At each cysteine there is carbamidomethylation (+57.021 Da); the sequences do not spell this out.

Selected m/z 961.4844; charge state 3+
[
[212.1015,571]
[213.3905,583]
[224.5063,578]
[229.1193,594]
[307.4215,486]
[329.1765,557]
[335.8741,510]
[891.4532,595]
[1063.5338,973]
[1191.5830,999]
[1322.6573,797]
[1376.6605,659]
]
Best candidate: EVISDFGKIDAFIANAGATADSGVIDGTK [possible]
Ion assignments:
229.1193 → b2
891.4532 → y9
1063.5338 → y11
1191.5830 → y13
1322.6573 → b12
1376.6605 → y15

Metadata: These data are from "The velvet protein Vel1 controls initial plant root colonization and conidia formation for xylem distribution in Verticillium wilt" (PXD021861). Origin (species): Verticillium dahliae JR2. The sample: strain: JR2; material: mycelium; medium: potato dextrose medium; time: 72 h growth; extract: GFP-Trap affinity pull-down. Protein digestion was performed with trypsin. Measurements were performed with Q Exactive HF as the instrument. Where isotope peaks gave a fragment's charge, it was converted to its singly charged m/z.